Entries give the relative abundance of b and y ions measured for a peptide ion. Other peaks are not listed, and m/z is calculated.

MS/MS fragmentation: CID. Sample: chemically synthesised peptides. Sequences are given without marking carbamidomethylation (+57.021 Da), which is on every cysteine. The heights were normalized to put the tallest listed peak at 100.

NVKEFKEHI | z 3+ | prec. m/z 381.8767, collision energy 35
132.102	5	y1
214.119	4	b2
263.653	1	y4 2+
269.161	1	y2
309.666	1	b5 2+
337.187	100	y5 2+
342.214	5	b3
398.203	3	y3
401.708	1	y6 2+
438.235	1	b7 2+
465.756	45	y7 2+
471.256	25	b4
506.764	40	b8 2+
515.290	32	y8 2+
526.298	1	y4
618.325	1	b5
673.367	1	y5
746.420	1	b6
802.409	1	y6
875.462	1	b7

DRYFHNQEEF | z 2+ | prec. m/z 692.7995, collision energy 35
272.135	2	b2
295.129	1	y2
360.167	2	b5 2+
402.170	1	y6 2+
417.188	3	b6 2+
424.171	1	y3
435.199	3	b3
481.217	14	b7 2+
545.739	43	b8 2+
557.235	1	y8 2+
582.267	12	b4
610.260	100	b9 2+
635.286	14	y9 2+
666.273	7	y5
719.326	23	b5
803.332	8	y6
833.369	11	b6
950.400	1	y7
961.427	8	b7
1090.470	5	b8
1113.464	2	y8
1219.513	1	b9

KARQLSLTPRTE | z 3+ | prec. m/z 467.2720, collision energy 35
148.060	5	y1
178.624	1	b3 2+
200.139	1	b2
203.108	1	y3 2+
242.653	1	b4 2+
249.108	2	y2
251.635	9	y4 2+
299.195	6	b5 2+
302.158	10	y5 2+
342.711	8	b6 2+
356.240	4	b3
358.701	2	y6 2+
399.253	28	b7 2+
402.217	2	y7 2+
405.209	4	y3
449.777	50	b8 2+
458.759	10	y8 2+
484.299	3	b4
498.303	1	b9 2+
502.262	100	y4
522.788	1	y9 2+
576.354	3	b10 2+
597.383	4	b5
600.838	9	y10 2+
603.310	42	y5
626.878	27	b11 2+
636.357	67	y11 2+
684.415	3	b6
716.394	20	y6
797.499	3	b7
803.426	8	y7
898.547	1	b8
916.510	1	y8
1044.568	1	y9

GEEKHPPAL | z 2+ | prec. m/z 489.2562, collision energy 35
187.071	6	b2
203.139	2	y2
291.138	1	b5 2+
300.192	7	y3
316.114	2	b3
331.703	1	y6 2+
339.664	1	b6 2+
396.224	19	y7 2+
397.245	100	y4
423.709	15	b8 2+
444.209	4	b4
460.745	3	y8 2+
534.303	5	y5
581.268	10	b5
662.398	5	y6
678.321	3	b6
775.373	1	b7
791.441	5	y7
846.410	1	b8

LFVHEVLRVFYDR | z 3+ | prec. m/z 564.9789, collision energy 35
175.119	3	y1
227.108	1	y3 2+
249.147	1	b4 2+
261.160	12	b2
290.146	1	y2
300.642	1	y4 2+
313.668	1	b5 2+
350.177	1	y5 2+
360.228	1	b3
363.203	1	b6 2+
419.745	1	b7 2+
428.227	3	y6 2+
453.209	2	y3
484.769	2	y7 2+
497.287	5	b4
497.795	5	b8 2+
534.303	8	y8 2+
547.329	9	b9 2+
598.825	34	y9 2+
600.278	3	y4
620.864	1	b10 2+
626.330	3	b5
667.354	40	y10 2+
699.346	3	y5
702.395	1	b11 2+
716.888	100	y11 2+
725.398	2	b6
759.909	13	b12 2+
790.423	16	y12 2+
838.482	1	b7
855.447	1	y6
968.531	1	y7
994.583	1	b8
1067.600	1	y8
1093.652	1	b9
1240.720	1	b10
1333.701	1	y10